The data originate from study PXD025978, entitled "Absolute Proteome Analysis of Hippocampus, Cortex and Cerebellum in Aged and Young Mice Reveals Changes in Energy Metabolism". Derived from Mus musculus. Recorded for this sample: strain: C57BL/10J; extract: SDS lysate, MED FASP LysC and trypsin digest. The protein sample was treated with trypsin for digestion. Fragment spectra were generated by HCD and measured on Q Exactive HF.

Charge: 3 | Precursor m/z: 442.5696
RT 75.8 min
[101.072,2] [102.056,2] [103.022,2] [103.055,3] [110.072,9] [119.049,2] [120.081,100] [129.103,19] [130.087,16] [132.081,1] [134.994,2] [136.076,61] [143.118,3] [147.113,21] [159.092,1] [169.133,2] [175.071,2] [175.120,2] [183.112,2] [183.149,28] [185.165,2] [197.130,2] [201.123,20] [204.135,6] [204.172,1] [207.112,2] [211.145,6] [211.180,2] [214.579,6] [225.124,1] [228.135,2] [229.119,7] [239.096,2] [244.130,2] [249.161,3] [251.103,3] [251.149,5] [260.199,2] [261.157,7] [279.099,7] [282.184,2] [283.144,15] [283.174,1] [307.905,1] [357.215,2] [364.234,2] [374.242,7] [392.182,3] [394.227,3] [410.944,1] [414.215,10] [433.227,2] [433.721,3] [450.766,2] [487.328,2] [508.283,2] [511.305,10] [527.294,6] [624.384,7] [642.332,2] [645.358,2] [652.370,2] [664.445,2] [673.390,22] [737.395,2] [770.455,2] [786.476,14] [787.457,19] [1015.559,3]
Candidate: FYDLYLHINK
Chance of being right: 0.99
Modified residues: none
Formula: C65H92N14O16
Calculated mass: 1324.6816 Da
Bond coverage: 7 of 9
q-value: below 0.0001
From protein: Netrin receptor UNC5B (Unc5b, Q8K1S3)
Measured neutral mass: 1324.687 Da
Annotated peaks: 110.072: imm H; 120.081: imm F; 129.103: y1-H2O; 130.087: y1-NH3; 136.076: imm Y; 147.113: y1; 201.123: internal-DL-CO; 228.135: internal-IN; 229.119: internal-DL; 244.130: y2-NH3; 251.103: internal-YD-CO; 251.149: internal-LH; 261.157: y2; 279.099: internal-YD; 283.144: a2; 357.215: y3-NH3; 364.234: internal-LHI; 374.242: y3; 392.182: internal-YDL; 394.227: y6^2+; 414.215: internal-YLH; 450.766: y7^2+; 508.283: y8^2+; 624.384: y5; 1015.559: y8